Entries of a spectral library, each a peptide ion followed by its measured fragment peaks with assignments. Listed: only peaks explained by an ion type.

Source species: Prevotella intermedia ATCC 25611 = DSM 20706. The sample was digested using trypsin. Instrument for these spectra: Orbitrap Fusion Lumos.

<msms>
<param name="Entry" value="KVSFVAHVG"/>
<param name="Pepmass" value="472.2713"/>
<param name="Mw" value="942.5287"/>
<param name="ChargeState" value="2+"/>
<mz_values>84.08 101.11 110.07 120.08 175.11 200.18 210.16 211.14 228.17 308.17 312.17 316.17 334.18 376.71 383.20 385.22 405.21 463.27 482.27 604.38 615.35 629.34 632.38 716.37 741.44 769.44 815.44</mz_values>
<intensity_values>7977 1181 10000 2207 1277 635 628 690 778 1493 3589 385 939 530 1475 2623 810 679 595 741 578 459 3112 2924 617 1506 930</intensity_values>
<ann>"immonium K-NH3" "a1" "immonium H" "immonium F" "y2" "a2" "b2-H2O" "b2-NH3" "b2" "int. VAH" "y3" "int. VSF-H2O" "int. VSF" "b7-NH3^2" "y4" "b7^2" "int. SFVA" "precursor-H2O^2" "y5" "a6" "b6-NH3" "y6" "b6" "y7" "a7" "b7" "y8"</ann>
</msms>
ID confidence: very high, 99%

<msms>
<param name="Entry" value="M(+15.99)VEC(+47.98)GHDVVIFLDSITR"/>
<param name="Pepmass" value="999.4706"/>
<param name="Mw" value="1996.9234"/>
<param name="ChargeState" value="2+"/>
<mz_values>110.07 120.08 173.13 175.12 201.12 219.12 229.12 233.16 247.11 261.16 276.17 312.16 376.15 476.28 591.31 704.39 772.26 851.46 964.55 1063.62 1162.68 1277.71 1471.79</mz_values>
<intensity_values>1014 5728 1024 4016 1121 1577 1237 1042 1121 1595 1980 1075 1642 5195 2190 3315 1044 10000 8462 7305 2224 2517 1353</intensity_values>
<ann>"immonium H" "immonium F" "int. SI-CO" "y1" "int. SI" "a2" "int. VE" "int. IF-CO" "b2" "int. IF" "y2" "b3-CH4SO" "b3" "y4" "y5" "y6" "b7-CH4SO" "y7" "y8" "y9" "y10" "y11" "y13"</ann>
</msms>
ID confidence: high, 90%

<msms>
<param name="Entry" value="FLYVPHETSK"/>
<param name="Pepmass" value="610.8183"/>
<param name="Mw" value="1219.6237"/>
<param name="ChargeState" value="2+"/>
<mz_values>86.10 102.05 110.07 120.08 129.10 130.09 136.08 147.11 233.16 234.15 235.12 235.14 249.16 261.16 263.14 277.15 349.68 364.16 379.20 424.22 464.24 552.24 601.29 680.33 698.35 797.41 960.48</mz_values>
<intensity_values>1530 364 781 4756 2249 591 3052 1276 5991 384 1401 1593 797 6123 428 857 1198 858 575 1981 1109 548 1063 1093 10000 2151 4170</intensity_values>
<ann>"immonium L/I" "immonium E" "immonium H" "immonium F" "y1-H2O" "y1-NH3" "immonium Y" "y1" "a2" "y2" "int. PH" "int. YV-CO" "int. LY-CO" "b2" "int. YV" "int. LY" "y6^2" "int. PHE" "b6^2" "b3" "y4" "int. PHETS" "y5" "y6-H2O" "y6" "y7" "y8"</ann>
</msms>
ID confidence: very high, 99%

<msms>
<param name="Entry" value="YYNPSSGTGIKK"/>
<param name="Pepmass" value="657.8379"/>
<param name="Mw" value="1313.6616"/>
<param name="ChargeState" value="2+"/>
<mz_values>129.10 130.09 136.08 147.11 184.11 212.10 257.20 275.21 278.11 299.14 327.13 437.75 441.18 445.31 485.77 486.26 487.21 494.77 546.36 603.38 690.41 759.44 777.45 856.49 874.50 970.53 971.52 972.52 988.54 1151.60</mz_values>
<intensity_values>1343 311 9902 641 279 200 188 687 1234 10000 3855 1567 1158 271 301 523 325 1140 218 783 1287 242 1283 743 8359 309 543 551 3569 459</intensity_values>
<ann>"y1-H2O" "y1-NH3" "immonium Y" "y1" "int. NP-CO" "int. NP" "y2-H2O" "y2" "int. YN" "a2" "b2" "y9^2" "b3" "y4" "y10-H2O^2" "y10-NH3^2" "int. PSSGTG" "y10^2" "y5" "y6" "y7" "y8-H2O" "y8" "y9-H2O" "y9" "y10-H2O" "y10-NH3" "y10-NH3 13C" "y10" "y11"</ann>
</msms>
ID confidence: very high, 99%